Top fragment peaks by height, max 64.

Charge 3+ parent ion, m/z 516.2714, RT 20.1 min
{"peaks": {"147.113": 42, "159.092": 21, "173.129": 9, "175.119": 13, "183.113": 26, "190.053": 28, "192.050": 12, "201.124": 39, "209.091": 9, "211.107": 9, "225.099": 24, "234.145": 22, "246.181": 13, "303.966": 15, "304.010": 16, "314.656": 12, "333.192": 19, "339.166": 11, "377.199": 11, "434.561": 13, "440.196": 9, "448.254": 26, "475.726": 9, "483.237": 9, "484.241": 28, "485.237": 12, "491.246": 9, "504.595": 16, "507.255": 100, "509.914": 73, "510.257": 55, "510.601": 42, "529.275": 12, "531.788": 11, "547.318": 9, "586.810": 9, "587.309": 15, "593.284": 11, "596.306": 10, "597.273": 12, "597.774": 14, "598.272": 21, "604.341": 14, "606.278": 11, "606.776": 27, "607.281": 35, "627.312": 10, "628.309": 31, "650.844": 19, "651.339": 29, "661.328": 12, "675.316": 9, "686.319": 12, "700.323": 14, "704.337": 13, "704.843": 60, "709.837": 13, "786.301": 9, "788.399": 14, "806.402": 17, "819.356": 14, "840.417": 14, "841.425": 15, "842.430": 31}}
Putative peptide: EVQQHALIHQESK (99%)
Calculated monoisotopic mass: 1545.7900 Da
Mass error: +1.6 ppm
Intensity explained: 23%
Backbone bonds with an ion: 5 of 12
Precursor neutral mass: 1545.792 Da
Assigned peaks: 147.11: y1, 201.12: a2, 211.11: b2-H2O, 234.15: y2, 314.66: y5++, 339.17: b3-H2O, 485.24: b4, 491.25: y4, 531.79: y9++, 586.81: y10-H2O++, 587.31: y10-NH3++, 628.31: y5, 650.84: y11-H2O++, 651.34: y11-NH3++, 675.32: b6-H2O, 788.40: b7-H2O

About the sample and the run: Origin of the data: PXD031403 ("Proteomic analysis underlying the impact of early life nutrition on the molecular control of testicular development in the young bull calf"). Species of origin: Bos taurus. Conditions of this sample: material: testes parenchyma. Enzyme: trypsin. Mass spectrometer Q Exactive, fragmentation HCD.